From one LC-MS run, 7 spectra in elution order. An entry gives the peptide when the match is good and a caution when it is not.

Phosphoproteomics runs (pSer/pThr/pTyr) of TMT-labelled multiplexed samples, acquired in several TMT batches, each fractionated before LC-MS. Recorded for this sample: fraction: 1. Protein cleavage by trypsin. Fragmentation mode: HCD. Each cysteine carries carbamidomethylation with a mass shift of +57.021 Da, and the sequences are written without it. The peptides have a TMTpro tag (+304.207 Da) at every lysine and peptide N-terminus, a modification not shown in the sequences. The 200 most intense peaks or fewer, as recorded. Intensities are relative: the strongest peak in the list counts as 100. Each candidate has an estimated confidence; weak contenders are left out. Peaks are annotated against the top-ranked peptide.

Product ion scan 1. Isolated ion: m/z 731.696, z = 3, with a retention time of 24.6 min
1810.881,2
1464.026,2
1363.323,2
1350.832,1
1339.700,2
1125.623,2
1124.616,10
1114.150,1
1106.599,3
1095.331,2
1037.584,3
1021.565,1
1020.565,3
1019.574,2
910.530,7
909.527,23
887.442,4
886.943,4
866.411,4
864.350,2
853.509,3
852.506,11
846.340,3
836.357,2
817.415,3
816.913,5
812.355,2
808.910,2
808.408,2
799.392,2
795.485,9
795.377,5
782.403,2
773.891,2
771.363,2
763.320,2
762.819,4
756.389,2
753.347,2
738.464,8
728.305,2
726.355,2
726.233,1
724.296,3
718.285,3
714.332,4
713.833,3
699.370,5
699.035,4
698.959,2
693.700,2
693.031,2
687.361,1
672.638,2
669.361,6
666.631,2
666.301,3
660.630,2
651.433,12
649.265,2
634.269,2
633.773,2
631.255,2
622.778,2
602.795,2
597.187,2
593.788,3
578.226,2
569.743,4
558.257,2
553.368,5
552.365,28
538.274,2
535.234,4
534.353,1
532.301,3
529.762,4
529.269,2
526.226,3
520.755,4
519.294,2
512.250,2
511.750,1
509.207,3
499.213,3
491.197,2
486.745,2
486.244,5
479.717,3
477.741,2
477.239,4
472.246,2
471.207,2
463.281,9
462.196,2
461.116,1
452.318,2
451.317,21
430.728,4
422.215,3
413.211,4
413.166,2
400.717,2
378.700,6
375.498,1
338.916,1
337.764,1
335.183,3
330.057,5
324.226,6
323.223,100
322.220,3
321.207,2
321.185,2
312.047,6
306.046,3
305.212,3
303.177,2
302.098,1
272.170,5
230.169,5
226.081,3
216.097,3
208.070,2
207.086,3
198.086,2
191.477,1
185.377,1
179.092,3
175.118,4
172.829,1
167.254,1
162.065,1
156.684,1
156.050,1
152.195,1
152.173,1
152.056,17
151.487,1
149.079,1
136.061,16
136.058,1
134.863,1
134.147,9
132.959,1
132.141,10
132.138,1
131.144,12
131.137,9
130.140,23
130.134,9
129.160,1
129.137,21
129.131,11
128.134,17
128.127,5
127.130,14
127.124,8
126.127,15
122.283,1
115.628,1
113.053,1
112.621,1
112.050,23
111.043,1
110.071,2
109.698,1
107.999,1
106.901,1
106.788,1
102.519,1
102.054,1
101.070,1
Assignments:
  451.317 y_1 +K
  552.365 y_2 +T
  651.433 y_3 +V
  738.464 y_4 +S
  795.485 y_5 +G
  852.506 y_6 +G
  909.527 y_7 +G
  1037.584 y_8 +Q
  519.294 y_8(2+)
  1124.616 y_9 +S
  1339.700 y_11 +SQ
  782.403 y_13(2+) +HS
  463.281 b_2 +AS
  471.207 b_6(2+)
  535.234 b_7(2+) +Q
  728.305 b_12(2+)
  534.353 y_2-H2O
  1019.574 y_8-H2O
  1020.565 y_8-NH3
  1106.599 y_9-H2O
  773.891 y_13-NH3(2+)
  816.913 y_14-H3PO4(2+)
  532.301 b_3-H3PO4
  669.361 b_4-H3PO4
  335.183 b_4-H3PO4(2+)
  756.389 b_5-H3PO4
  836.357 b_5-H2O
  378.700 b_5-H3PO4(2+)
  422.215 b_6-H3PO4(2+)
  462.196 b_6-H2O(2+)
  486.244 b_7-H3PO4(2+)
  526.226 b_7-H2O(2+)
  529.762 b_8-H3PO4(2+)
  569.743 b_8-H2O(2+)
  593.788 b_9-H3PO4(2+)
  633.773 b_9-H2O(2+)
  762.819 b_13-H2O(2+)
  812.355 b_14-H2O(2+)
  699.035 precursor-H3PO4(3+)
  198.086 int(SQ-H2O)
  216.097 int(SQ)
  101.070 imm Q
  110.071 imm H
  305.212 intact tag
  126.127 reporter
  127.124 reporter
  127.130 reporter
  128.127 reporter
  128.134 reporter
  129.131 reporter
  129.137 reporter
  130.134 reporter
  130.140 reporter
  131.137 reporter
  131.144 reporter
  132.138 reporter
  132.141 reporter
  134.147 reporter
  452.318 y_1+i
  486.745 b_7-H3PO4(2+)+i
  553.368 y_2+i
  634.269 b_9-H2O(2+)+i
  699.370 precursor-H3PO4(3+)+i
  763.320 b_13-H2O(2+)+i
  817.415 y_14-H3PO4(2+)+i
  853.509 y_6+i
  910.530 y_7+i
  1021.565 y_8-NH3+i
  1125.623 y_9+i
Best match: ASS[Phospho]HSSQSQGGGSVTK
Estimated probability: 0.98
Alternative assignments: n/a
Bond coverage: 13 of 15
Observed mass: 2192.066 Da

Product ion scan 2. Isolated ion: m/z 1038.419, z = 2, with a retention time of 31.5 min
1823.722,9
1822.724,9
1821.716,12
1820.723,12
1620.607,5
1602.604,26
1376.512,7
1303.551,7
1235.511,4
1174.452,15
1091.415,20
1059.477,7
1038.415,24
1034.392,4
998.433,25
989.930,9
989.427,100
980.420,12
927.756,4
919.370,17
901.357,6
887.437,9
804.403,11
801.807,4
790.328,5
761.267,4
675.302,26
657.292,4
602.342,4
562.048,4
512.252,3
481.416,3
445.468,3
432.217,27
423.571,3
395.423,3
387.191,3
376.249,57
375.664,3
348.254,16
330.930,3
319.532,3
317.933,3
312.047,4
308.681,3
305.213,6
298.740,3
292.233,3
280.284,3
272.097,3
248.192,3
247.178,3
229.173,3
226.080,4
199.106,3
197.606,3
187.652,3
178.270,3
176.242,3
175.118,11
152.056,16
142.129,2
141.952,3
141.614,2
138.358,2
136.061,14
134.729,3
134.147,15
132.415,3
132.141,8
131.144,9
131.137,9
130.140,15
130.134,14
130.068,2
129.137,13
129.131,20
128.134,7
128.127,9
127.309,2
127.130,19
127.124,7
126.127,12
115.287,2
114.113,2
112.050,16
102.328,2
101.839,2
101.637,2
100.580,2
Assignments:
  175.118 y_1 +R
  432.217 y_3 +QE
  675.302 y_5 +QD
  790.328 y_6 +D
  919.370 y_7 +E
  1034.392 y_8 +D
  1091.415 y_9 +G
  376.249 b_1 +A
  602.342 b_3 +PE
  804.403 b_5 +SD
  657.292 y_5-H2O
  901.357 y_7-H2O
  1174.452 y_10-H3PO4
  1376.512 y_12-H3PO4
  1602.604 y_14-H3PO4
  801.807 y_14-H3PO4(2+)
  887.437 b_6-H3PO4
  1059.477 b_8-H3PO4
  1303.551 b_10-H3PO4
  348.254 a_1
  989.427 precursor-H3PO4(2+)
  1038.415 precursor(2+)
  305.213 intact tag
  126.127 reporter
  127.124 reporter
  127.130 reporter
  128.127 reporter
  128.134 reporter
  129.131 reporter
  129.137 reporter
  130.134 reporter
  130.140 reporter
  131.137 reporter
  131.144 reporter
  132.141 reporter
  134.147 reporter
  989.930 precursor-H3PO4(2+)+i
Best match: APESDT[Phospho]GDEDQDQER
Estimated probability: 0.99
Alternative assignments: n/a
Bond coverage: 10 of 14
Observed mass: 2074.823 Da

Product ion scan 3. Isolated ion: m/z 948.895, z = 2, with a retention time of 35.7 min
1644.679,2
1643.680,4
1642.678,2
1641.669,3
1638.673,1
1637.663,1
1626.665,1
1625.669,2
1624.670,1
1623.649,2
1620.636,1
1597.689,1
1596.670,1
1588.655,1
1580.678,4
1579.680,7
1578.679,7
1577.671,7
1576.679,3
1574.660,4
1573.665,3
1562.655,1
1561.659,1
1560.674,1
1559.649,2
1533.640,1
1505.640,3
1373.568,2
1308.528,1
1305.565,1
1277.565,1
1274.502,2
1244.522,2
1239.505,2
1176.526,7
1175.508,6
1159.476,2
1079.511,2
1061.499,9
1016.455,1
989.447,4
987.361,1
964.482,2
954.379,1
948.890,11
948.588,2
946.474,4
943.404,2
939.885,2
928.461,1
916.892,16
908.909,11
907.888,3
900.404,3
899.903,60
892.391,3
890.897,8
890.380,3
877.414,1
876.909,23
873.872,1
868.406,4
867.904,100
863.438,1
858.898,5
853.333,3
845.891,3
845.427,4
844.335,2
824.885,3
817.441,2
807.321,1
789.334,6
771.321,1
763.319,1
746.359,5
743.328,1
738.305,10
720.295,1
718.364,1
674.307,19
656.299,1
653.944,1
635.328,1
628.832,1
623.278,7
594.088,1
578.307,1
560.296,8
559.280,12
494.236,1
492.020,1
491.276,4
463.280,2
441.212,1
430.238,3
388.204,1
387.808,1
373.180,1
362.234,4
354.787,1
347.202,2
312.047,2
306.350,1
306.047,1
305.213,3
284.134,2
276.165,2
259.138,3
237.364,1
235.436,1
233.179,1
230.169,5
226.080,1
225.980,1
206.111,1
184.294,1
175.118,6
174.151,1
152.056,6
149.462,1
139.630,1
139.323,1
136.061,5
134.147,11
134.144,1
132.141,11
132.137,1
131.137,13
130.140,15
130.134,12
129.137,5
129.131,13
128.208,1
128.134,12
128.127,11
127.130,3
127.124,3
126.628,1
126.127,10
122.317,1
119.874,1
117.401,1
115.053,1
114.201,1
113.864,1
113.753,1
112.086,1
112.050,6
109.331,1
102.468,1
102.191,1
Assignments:
  175.118 y_1 +R
  276.165 y_2 +T
  347.202 y_3 +A
  494.236 y_4 +M[Oxidation]
  623.278 y_5 +E
  738.305 y_6 +D
  853.333 y_7 +D
  954.379 y_8 +T
  1239.505 y_11 +GEV
  362.234 b_1 +G
  491.276 b_2 +E
  844.335 b_5 +S[Phospho]GE
  943.404 b_6 +V
  1159.476 b_8 +TD
  1274.502 b_9 +D
  259.138 y_2-NH3
  430.238 y_4-CH4SO
  559.280 y_5-CH4SO
  674.307 y_6-CH4SO
  720.295 y_6-H2O
  789.334 y_7-CH4SO
  890.380 y_8-CH4SO
  989.447 y_9-CH4SO
  1175.508 y_11-CH4SO
  1308.528 y_12-H3PO4
  560.296 b_3-H3PO4
  746.359 b_5-H3PO4
  845.427 b_6-H3PO4
  946.474 b_7-H3PO4
  1061.499 b_8-H3PO4
  1176.526 b_9-H3PO4
  1305.565 b_10-H3PO4
  463.280 a_2
  899.903 precursor-H3PO4(2+)
  916.892 precursor-CH4SO(2+)
  939.885 precursor-H2O(2+)
  948.890 precursor(2+)
  112.086 imm R-NH3
  305.213 intact tag
  126.127 reporter
  127.124 reporter
  127.130 reporter
  128.127 reporter
  128.134 reporter
  129.131 reporter
  129.137 reporter
  130.134 reporter
  130.140 reporter
  131.137 reporter
  132.137 reporter
  132.141 reporter
  134.144 reporter
  134.147 reporter
  900.404 precursor-H3PO4(2+)+i
Best match: GES[Phospho]GEVTDDEM[Oxidation]ATR
Estimated probability: 0.98
Alternative assignments: n/a
Bond coverage: 12 of 13
Observed mass: 1895.775 Da

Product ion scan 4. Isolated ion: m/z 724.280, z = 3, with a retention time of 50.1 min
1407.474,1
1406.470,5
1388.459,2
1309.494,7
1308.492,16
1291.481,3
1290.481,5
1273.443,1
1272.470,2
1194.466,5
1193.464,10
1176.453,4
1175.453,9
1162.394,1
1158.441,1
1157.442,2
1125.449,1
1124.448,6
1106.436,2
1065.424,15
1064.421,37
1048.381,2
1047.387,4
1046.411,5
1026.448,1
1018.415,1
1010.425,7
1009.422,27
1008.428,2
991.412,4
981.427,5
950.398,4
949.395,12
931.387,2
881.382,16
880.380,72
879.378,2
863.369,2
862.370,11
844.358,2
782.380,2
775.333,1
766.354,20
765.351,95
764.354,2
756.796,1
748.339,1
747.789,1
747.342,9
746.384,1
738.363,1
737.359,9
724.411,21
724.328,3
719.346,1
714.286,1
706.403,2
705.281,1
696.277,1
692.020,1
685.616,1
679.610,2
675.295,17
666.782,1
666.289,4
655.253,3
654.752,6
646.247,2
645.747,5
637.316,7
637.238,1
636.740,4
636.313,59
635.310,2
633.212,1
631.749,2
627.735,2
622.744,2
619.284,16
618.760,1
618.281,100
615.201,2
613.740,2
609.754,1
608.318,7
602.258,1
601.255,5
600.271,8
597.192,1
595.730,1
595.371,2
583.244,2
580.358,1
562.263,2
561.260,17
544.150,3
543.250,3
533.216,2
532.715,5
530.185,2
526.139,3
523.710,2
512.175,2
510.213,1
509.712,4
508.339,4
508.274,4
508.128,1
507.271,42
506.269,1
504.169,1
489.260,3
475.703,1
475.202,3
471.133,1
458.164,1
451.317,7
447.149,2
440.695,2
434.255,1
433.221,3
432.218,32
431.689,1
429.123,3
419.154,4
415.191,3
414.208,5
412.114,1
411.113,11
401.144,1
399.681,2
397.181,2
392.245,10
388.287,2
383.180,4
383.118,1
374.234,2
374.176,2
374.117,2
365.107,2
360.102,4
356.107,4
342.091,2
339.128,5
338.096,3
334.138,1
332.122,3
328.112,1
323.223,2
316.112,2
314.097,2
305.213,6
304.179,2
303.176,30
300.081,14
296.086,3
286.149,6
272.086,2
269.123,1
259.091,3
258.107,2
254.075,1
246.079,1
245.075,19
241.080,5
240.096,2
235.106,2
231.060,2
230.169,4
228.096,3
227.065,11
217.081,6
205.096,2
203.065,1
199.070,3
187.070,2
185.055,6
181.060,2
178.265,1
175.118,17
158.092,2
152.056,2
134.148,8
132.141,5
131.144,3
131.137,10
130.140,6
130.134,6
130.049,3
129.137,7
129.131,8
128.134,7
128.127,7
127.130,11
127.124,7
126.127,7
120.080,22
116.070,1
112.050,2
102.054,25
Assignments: nothing assigned
Best match: not identified
Observed mass: 2169.818 Da

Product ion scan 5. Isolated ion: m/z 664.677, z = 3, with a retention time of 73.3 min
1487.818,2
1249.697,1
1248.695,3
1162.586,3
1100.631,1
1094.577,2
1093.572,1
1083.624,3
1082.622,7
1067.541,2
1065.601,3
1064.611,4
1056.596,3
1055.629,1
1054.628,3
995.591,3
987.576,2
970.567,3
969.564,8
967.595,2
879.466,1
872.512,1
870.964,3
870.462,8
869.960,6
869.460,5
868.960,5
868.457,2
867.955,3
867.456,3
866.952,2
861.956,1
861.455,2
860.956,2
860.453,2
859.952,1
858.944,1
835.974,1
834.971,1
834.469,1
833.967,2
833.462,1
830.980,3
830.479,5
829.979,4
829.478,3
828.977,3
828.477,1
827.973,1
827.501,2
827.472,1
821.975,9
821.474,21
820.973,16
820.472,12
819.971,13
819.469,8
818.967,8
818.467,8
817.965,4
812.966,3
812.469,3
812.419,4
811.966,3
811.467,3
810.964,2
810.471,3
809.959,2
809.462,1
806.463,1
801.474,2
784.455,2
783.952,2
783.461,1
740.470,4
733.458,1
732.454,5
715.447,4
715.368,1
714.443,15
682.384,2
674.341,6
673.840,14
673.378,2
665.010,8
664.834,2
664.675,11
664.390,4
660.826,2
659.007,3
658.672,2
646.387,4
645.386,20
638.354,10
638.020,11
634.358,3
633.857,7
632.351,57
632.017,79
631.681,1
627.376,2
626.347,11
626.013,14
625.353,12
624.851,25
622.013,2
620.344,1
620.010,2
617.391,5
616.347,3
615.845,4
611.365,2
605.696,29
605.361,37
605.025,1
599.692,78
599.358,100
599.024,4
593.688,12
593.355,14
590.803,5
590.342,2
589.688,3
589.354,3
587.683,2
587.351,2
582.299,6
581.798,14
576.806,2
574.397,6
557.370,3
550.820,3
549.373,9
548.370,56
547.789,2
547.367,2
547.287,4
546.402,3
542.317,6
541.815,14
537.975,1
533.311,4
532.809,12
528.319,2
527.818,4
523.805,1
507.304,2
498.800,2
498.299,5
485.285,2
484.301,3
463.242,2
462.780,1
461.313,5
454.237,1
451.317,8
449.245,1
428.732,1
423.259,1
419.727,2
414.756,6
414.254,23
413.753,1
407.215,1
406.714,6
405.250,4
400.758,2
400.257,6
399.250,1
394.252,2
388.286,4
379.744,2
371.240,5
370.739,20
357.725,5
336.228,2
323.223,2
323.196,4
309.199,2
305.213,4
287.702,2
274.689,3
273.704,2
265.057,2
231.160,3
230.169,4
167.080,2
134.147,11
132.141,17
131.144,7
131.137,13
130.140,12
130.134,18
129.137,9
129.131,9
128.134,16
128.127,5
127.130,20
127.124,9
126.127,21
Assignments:
  451.317 y_1 +K
  548.370 y_2 +P
  274.689 y_2(2+)
  715.368 y_3 +S[Phospho]
  812.419 y_4 +P
  406.714 y_4(2+)
  1067.541 y_7 +PAS
  461.313 b_1 +R
  231.160 b_1(2+)
  574.397 b_2 +L
  287.702 b_2(2+)
  336.228 b_3(2+) +P
  419.727 b_4(2+) +S[Phospho]
  463.242 b_5(2+) +S
  1093.572 b_7 +PA
  547.287 b_7(2+)
  590.803 b_8(2+) +S
  617.391 y_3-H3PO4
  309.199 y_3-H3PO4(2+)
  714.443 y_4-H3PO4
  357.725 y_4-H3PO4(2+)
  801.474 y_5-H3PO4
  872.512 y_6-H3PO4
  969.564 y_7-H3PO4
  485.285 y_7-H3PO4(2+)
  1056.596 y_8-H3PO4
  660.826 y_10-H3PO4(2+)
  557.370 b_2-NH3
  740.470 b_4-H3PO4
  370.739 b_4-H3PO4(2+)
  827.501 b_5-H3PO4
  414.254 b_5-H3PO4(2+)
  454.237 b_5-H2O(2+)
  462.780 b_6-H3PO4(2+)
  995.591 b_7-H3PO4
  498.299 b_7-H3PO4(2+)
  1082.622 b_8-H3PO4
  1162.586 b_8-H2O
  541.815 b_8-H3PO4(2+)
  581.798 b_8-H2O(2+)
  590.342 b_9-H3PO4(2+)
  673.840 b_10-H3PO4(2+)
  546.402 a_2
  632.017 precursor-H3PO4(3+)
  658.672 precursor-H2O(3+)
  664.675 precursor(3+)
  265.057 int(PS[Phospho])
  305.213 intact tag
  126.127 reporter
  127.124 reporter
  127.130 reporter
  128.127 reporter
  128.134 reporter
  129.131 reporter
  129.137 reporter
  130.134 reporter
  130.140 reporter
  131.137 reporter
  131.144 reporter
  132.141 reporter
  134.147 reporter
  371.240 b_4-H3PO4(2+)+i
  407.215 y_4(2+)+i
  414.756 b_5-H3PO4(2+)+i
  498.800 b_7-H3PO4(2+)+i
  542.317 b_8-H3PO4(2+)+i
  547.789 b_7(2+)+i
  549.373 y_2+i
  582.299 b_8-H2O(2+)+i
  632.351 precursor-H3PO4(3+)+i
  659.007 precursor-H2O(3+)+i
  665.010 precursor(3+)+i
  674.341 b_10-H3PO4(2+)+i
  715.447 y_4-H3PO4+i
  970.567 y_7-H3PO4+i
  1083.624 b_8-H3PO4+i
  1094.577 b_7+i
Best match: RLPS[Phospho]SPASPS[Phospho]PK
Estimated probability: 0.95
Alternative assignments: n/a
Bond coverage: 10 of 11
Observed mass: 1991.009 Da

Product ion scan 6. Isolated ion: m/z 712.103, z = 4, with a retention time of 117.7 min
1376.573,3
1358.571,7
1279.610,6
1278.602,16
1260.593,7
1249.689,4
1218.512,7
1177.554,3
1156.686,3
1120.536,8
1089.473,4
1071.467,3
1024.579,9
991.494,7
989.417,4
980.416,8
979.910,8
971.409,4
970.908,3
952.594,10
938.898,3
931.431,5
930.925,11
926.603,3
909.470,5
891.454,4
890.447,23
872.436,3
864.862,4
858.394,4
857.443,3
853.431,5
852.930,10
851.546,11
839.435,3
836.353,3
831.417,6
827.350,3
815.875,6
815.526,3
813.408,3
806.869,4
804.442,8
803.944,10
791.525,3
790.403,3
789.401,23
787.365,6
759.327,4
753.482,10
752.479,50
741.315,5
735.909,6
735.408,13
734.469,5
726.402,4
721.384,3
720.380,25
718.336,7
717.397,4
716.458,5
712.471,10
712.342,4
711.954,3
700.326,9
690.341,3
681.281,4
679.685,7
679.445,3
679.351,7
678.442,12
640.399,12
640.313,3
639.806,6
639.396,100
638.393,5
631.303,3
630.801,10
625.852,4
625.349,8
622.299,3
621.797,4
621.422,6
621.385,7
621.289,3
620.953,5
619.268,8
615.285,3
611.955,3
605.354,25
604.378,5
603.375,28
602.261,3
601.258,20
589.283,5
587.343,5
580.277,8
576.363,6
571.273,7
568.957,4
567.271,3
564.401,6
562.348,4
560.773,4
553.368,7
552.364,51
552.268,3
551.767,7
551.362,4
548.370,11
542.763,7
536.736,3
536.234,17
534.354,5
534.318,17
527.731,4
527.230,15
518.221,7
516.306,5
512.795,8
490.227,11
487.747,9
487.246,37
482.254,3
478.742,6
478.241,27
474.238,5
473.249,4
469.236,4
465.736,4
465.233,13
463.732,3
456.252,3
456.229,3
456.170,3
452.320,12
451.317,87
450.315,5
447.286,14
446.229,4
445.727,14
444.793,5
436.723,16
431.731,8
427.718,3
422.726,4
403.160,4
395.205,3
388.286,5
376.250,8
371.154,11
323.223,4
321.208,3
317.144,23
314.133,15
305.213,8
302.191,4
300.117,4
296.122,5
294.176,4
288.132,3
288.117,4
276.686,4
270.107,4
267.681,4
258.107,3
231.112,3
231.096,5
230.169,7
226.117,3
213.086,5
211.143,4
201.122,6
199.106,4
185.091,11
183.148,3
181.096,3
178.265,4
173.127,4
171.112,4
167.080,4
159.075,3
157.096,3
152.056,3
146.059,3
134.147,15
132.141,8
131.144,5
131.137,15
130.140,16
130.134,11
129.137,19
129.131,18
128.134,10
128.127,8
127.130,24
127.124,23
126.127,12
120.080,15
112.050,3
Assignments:
  451.317 y_1 +K
  552.364 y_2 +T
  276.686 y_2(2+)
  639.396 y_3 +S
  752.479 y_4 +L
  851.546 y_5 +V
  952.594 y_6 +T
  1156.686 y_8 +GF
  735.408 y_11(2+) +PTD
  376.250 b_1 +A
  447.286 b_2 +A
  534.318 b_3 +S
  605.354 b_4 +A
  720.380 b_5 +D
  1089.473 b_8 +S[Phospho]TT
  1218.512 b_9 +E
  1376.573 b_11 +GT
  534.354 y_2-H2O
  267.681 y_2-H2O(2+)
  621.385 y_3-H2O
  734.469 y_4-H2O
  726.402 y_11-H2O(2+)
  516.306 b_3-H2O
  587.343 b_4-H2O
  789.401 b_6-H3PO4
  890.447 b_7-H3PO4
  991.494 b_8-H3PO4
  1071.467 b_8-H2O
  1120.536 b_9-H3PO4
  1177.554 b_10-H3PO4
  1278.602 b_11-H3PO4
  1358.571 b_11-H2O
  159.075 int(AS)
  171.112 int(TP-CO)
  173.127 int(TV-CO)
  181.096 int(TP-H2O)
  199.106 int(TP)
  201.122 int(TV)
  213.086 int(TE-H2O)
  231.096 int(TE)
  270.107 int(TEG-H2O)
  288.117 int(TEG)
  296.122 int(PTD-H2O)
  314.133 int(PTD)
  371.154 int(PTDG)
  518.221 int(PTDGF)
  619.268 int(PTDGFT)
  120.080 imm F
  305.213 intact tag
  126.127 reporter
  127.124 reporter
  127.130 reporter
  128.127 reporter
  128.134 reporter
  129.131 reporter
  129.137 reporter
  130.134 reporter
  130.140 reporter
  131.137 reporter
  131.144 reporter
  132.141 reporter
  134.147 reporter
  452.320 y_1+i
  553.368 y_2+i
  640.399 y_3+i
  721.384 b_5+i
  735.909 y_11(2+)+i
  753.482 y_4+i
  790.403 b_6-H3PO4+i
  891.454 b_7-H3PO4+i
  1279.610 b_11-H3PO4+i
Best match: AASADS[Phospho]TTEGTPTDGFTVLSTK
Estimated probability: 0.85
Alternative assignments: AASADST[Phospho]TEGTPTDGFTVLSTK (confidence 0.10)
The site of the modification is ambiguous.
Bond coverage: 15 of 21
Observed mass: 2844.383 Da

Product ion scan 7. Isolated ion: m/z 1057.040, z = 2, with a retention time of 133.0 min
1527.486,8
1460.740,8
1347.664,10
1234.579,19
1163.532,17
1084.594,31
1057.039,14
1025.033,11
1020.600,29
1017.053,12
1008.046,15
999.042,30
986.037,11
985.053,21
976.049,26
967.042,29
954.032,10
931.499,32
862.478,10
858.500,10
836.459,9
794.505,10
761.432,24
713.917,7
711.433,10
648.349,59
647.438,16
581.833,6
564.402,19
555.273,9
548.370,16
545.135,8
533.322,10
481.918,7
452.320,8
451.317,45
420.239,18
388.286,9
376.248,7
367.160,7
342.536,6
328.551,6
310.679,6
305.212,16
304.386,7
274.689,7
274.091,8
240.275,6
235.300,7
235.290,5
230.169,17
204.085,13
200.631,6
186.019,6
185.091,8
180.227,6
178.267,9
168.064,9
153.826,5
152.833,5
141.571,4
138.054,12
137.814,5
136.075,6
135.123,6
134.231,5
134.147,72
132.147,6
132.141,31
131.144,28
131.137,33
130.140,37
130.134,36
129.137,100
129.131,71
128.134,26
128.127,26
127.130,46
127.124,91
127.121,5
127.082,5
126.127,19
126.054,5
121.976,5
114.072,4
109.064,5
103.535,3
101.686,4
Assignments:
  451.317 y_1 +K
  564.402 y_2 +I
  711.433 y_3 +M[Oxidation]
  858.500 y_4 +F
  1084.594 y_6 +PE
  420.239 b_1 +D
  533.322 b_2 +I
  648.349 b_3 +D
  761.432 b_4 +I
  862.478 b_5 +T
  647.438 y_3-CH4SO
  794.505 y_4-CH4SO
  1020.600 y_6-CH4SO
  931.499 b_6-H3PO4
  1008.046 precursor-H3PO4(2+)
  1025.033 precursor-CH4SO(2+)
  1057.039 precursor(2+)
  305.212 intact tag
  126.127 reporter
  127.121 reporter
  127.124 reporter
  127.130 reporter
  128.127 reporter
  128.134 reporter
  129.131 reporter
  129.137 reporter
  130.134 reporter
  130.140 reporter
  131.137 reporter
  131.144 reporter
  132.141 reporter
  132.147 reporter
  134.147 reporter
  452.320 y_1+i
Best match: DIDITS[Phospho]PEFM[Oxidation]IK
Estimated probability: 0.99
Alternative assignments: n/a
Bond coverage: 10 of 11
Observed mass: 2112.065 Da